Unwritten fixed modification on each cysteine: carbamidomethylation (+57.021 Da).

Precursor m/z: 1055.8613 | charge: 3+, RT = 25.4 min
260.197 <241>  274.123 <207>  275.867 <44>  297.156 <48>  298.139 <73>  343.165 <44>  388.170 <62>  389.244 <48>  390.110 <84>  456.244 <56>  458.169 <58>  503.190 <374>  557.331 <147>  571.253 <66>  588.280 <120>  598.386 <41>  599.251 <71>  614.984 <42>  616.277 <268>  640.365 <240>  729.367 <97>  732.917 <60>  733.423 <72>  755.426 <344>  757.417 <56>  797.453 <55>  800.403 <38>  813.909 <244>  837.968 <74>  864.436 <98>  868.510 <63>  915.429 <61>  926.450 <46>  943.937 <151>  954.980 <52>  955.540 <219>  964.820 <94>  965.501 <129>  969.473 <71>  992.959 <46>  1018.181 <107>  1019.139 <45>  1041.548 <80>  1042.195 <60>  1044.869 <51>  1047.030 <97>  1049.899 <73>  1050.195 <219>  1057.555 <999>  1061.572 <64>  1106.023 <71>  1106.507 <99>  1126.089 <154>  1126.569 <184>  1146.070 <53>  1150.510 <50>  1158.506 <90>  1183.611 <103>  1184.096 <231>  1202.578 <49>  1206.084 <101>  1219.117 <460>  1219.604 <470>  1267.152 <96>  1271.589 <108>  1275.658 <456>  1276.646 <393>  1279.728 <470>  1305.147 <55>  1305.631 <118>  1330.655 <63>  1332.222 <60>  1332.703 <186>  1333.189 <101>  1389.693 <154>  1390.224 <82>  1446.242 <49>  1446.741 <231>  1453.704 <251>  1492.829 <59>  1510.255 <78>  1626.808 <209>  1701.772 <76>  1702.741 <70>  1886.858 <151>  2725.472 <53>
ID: LCNDIIADENEREEGKPQVSLPTPAEIK
Probability correct: 0.99
Modifications: only the fixed ones; Elemental formula: C134H221N37O49S; Protein: ATP-dependent Clp protease ATP-binding subunit ClpX (clpX, Q1D541); Neutral mass: 3164.562 Da; Residues whose order the peaks leave open: L1-C2, E11-E13, G15-K16, P17-V19, P22-T23, P24-A25
Annotation: 260.197 [y2]; 389.244 [y3]; 557.331 [y5]; 755.426 [y7]; 868.510 [y8]; 955.540 [y9]; 1279.728 [y12]; 640.365 [y12^2+]; 732.917 [y14^2+]; 797.453 [y15^2+]; 1061.572 [y19^2+]; 1126.089 [y20^2+]; 1183.611 [y21^2+]; 1219.117 [y22^2+]; 1275.658 [y23^2+]; 1332.222 [y24^2+]; 1389.693 [y25^2+]; 1446.741 [y26^2+]; 274.123 [b2]; 388.170 [b3]; 503.190 [b4]; 616.277 [b5]; 729.367 [b6]; 800.403 [b7]; 915.429 [b8]; 1158.506 [b10]; 1701.772 [b14]; 1886.858 [b16]; 943.937 [b16^2+]; 1106.023 [b19^2+]; 1206.084 [b21^2+]; 1305.147 [b23^2+]; 1453.704 [b26^2+]; 1510.255 [b27^2+]; 1267.152 [y23-NH3^2+]; 599.251 [b5-NH3]; 588.280 [a5]; 1050.195 [precursor-NH3^3+]; 298.139 [internal-PAE]; 343.165 [internal-NDI]; 390.110 [internal-CND]; 456.244 [internal-NDII]; 733.423 [y14^2+ isotope]

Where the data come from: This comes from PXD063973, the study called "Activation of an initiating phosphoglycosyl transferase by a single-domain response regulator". Species: Myxococcus xanthus DK 1622. Experimental condition: strain: DK1622 background; material: cells. Protein cleavage by trypsin. These are HCD spectra acquired on Orbitrap Exploris 480.